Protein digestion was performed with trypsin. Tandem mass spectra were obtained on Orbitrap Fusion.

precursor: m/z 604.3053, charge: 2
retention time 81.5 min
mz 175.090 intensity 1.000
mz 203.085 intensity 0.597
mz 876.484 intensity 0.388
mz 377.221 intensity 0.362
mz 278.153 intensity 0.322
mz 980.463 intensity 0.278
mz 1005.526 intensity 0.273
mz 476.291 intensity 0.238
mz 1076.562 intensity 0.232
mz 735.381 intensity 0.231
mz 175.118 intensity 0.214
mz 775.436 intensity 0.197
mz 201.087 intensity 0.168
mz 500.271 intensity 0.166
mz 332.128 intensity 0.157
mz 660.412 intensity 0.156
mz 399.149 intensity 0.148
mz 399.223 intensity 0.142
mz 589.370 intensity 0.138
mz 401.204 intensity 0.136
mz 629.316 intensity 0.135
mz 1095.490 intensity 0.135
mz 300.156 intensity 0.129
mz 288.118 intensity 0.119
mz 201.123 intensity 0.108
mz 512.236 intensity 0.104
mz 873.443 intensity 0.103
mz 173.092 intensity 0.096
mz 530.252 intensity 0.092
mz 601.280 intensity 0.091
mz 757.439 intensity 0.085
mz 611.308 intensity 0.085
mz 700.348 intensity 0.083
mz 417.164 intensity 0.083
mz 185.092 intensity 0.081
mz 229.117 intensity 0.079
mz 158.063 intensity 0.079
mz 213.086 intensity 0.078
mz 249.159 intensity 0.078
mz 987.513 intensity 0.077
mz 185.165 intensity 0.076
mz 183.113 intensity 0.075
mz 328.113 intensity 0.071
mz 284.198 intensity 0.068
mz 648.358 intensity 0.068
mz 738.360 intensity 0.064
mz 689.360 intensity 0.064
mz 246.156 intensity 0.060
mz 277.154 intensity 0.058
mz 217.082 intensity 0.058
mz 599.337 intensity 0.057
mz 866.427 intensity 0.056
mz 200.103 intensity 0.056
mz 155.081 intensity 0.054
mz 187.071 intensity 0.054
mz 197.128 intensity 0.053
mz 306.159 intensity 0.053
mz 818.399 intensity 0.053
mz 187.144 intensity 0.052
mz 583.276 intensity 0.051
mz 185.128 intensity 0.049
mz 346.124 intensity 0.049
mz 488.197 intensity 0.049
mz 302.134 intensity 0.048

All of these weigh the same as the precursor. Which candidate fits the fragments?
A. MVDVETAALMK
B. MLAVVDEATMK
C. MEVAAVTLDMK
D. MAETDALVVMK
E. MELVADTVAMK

The answer is D. Tally of matched b and y ions: 2 for A, 2 for B, 2 for C, 11 for D and 3 for E.

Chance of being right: 99%
Explained peaks:
| m/z | ion |
|---|---|
| 278.153 | y2 |
| 377.221 | y3 |
| 476.291 | y4 |
| 589.370 | y5 |
| 660.412 | y6 |
| 775.436 | y7 |
| 876.484 | y8 |
| 1005.526 | y9 |
| 1076.562 | y10 |
| 203.085 | b2 |
| 332.128 | b3 |
| 987.513 | y9-H2O |
| 175.090 | a2 |
| 173.092 | internal AE-CO |
| 185.128 | internal AL |
| 187.071 | internal DA |
| 201.087 | internal AE |
| 217.082 | internal TD |
| 284.198 | internal ALV |
| 288.118 | internal TDA |
| 300.156 | internal DAL |
| 302.134 | internal AET |
| 328.113 | internal ETD-H2O |
| 346.124 | internal ETD |
| 399.223 | internal DALV |
| 401.204 | internal TDAL |
| 417.164 | internal AETD |